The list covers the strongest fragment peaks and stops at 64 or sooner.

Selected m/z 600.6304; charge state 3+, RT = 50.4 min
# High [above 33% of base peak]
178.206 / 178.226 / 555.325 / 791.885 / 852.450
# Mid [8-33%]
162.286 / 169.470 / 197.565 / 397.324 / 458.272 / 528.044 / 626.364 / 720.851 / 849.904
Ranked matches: {"VEC[Carbamidomethyl]GPK[GG]YPEAPPSVR": 0.90}
PTMs: carbamidomethylation on C3 and a diglycine remnant of ubiquitin on K6
Formula: C78H122N22O25S
Monoisotopic mass: 1798.8672 Da
Precursor mass error: +1.2 ppm
Share of listed intensity explained: 32%
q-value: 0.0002
Taxon: Homo sapiens
Observed mass: 1798.869 Da
Stretches of unproven order: V1-Y7, P8-E9, P12-R15
Peak assignments: 458.272 [y4] | 555.325 [y5] | 626.364 [y6] | 852.450 [y8]

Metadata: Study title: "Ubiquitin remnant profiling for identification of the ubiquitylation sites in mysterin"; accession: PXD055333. Sampled organism(s): Homo sapiens. Conditions of this sample: strain: HEK293T; material: cells; genotype: mysterin RING finger and RZ finger mutant (H4014N/H4509A) overexpression; extract: K-ε-GG ubiquitin remnant peptide enrichment. The digestion used trypsin. Acquisition details: instrument Orbitrap Fusion Lumos, fragmentation HCD.